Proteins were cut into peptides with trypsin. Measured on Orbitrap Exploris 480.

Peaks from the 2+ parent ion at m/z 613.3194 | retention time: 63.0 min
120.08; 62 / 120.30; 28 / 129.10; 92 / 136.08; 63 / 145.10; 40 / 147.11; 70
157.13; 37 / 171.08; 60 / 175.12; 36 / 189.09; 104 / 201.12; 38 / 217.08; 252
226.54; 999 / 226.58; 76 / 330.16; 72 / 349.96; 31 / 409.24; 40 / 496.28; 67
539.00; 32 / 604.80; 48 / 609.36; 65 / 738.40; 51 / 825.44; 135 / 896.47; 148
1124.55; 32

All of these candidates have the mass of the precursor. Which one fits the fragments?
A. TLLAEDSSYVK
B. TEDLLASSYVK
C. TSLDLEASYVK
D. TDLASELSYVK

It's D: TDLASELSYVK.

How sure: very strong
Labelled peaks:
  129.10 y1-H2O
  136.08 immonium Y
  147.11 y1
  189.09 a2
  201.12 int. LS
  217.08 b2
  330.16 b3
  409.24 y3
  496.28 y4
  604.80 prec-NH3^2
  609.36 y5
  738.40 y6
  825.44 y7
  896.47 y8